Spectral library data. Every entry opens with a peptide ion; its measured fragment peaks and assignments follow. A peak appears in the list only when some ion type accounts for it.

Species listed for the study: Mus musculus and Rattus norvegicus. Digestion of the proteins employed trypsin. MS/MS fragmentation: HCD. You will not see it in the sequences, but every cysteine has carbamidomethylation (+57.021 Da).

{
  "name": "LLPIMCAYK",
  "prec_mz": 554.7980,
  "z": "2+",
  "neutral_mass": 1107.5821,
  "m_z": [104.053, 129.102, 130.086, 136.075, 147.112, 183.149, 199.180, 211.144, 227.175, 292.077, 310.175, 342.184, 363.114, 381.212, 441.712, 502.213, 541.242, 573.248, 672.281, 736.307, 785.365, 882.418],
  "int": [12, 33, 20, 24, 26, 79, 85, 31, 23, 4, 9, 8, 10, 8, 88, 9, 18, 15, 100, 7, 41, 78],
  "ion": ["imm(M)", "y1-H2O", "y1-NH3", "imm(Y)", "y1", "int LP-CO", "a2", "int LP", "b2", "int MC", "y2", "int PIM", "int MCA", "y3", "y7++", "int PIMC", "y4", "int PIMCA", "y5", "int PIMCAY", "y6", "y7"]
}
Estimated confidence: 99%